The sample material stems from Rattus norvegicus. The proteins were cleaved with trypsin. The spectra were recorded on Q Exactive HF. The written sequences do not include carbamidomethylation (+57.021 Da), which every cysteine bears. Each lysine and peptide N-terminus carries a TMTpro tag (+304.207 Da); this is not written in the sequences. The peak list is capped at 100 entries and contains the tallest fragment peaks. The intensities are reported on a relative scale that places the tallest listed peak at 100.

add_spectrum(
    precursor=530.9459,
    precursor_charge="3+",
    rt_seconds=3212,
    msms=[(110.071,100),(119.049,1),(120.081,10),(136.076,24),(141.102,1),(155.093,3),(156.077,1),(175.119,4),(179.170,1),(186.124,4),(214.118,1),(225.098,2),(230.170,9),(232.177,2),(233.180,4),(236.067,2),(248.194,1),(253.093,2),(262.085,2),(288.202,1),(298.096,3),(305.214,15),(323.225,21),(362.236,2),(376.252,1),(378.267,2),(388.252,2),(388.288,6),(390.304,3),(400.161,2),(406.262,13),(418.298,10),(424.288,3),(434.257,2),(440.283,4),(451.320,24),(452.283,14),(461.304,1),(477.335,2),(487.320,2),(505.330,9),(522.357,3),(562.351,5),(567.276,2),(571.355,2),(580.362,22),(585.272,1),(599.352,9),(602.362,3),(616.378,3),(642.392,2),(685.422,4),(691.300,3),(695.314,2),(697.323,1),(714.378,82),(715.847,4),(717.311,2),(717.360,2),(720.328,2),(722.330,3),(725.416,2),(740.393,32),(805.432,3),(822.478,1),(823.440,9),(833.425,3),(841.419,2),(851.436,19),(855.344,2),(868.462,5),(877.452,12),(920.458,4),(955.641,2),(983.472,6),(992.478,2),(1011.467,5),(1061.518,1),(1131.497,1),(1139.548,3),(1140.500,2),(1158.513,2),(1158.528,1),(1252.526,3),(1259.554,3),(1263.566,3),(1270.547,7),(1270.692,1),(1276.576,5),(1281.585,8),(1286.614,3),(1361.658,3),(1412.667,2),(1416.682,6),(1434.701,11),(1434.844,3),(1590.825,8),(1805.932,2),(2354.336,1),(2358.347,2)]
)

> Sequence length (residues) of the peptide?
The peptide is 7 residues long.

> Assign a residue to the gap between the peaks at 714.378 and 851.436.
Peak-to-peak difference 137.058; matches histidine (H), residue mass 137.059.

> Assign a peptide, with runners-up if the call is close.
FFDHCEK
Certainty: very high

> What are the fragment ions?
110.071 [Imm-H] | 714.378 [b3] | 740.393 [y3] | 451.320 [y1] | 580.362 [y2] | 851.436 [b4] | 305.214 [intact tag] | 452.283 [b1] | 877.452 [y4] | 120.081 [Imm-F] | 599.352 [b2] | 823.440 [a4] | 1590.825 [parent] | 983.472 [a5] | 562.351 [y2-H2O] | 1011.467 [b5] | 424.288 [a1] | 833.425 [b4-H2O] | 298.096 [HC internal] | 1139.548 [y6] | 253.093 [DH internal] | 225.098 [DH-CO internal] | 992.478 [y5] | 1140.500 [b6] | 400.161 [FDH internal] | 571.355 [a2]

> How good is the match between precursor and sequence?
The theoretical m/z is 530.9459, which gives an error of +0.1 ppm.

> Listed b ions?
b1, b2, b3, b4, b5 and b6.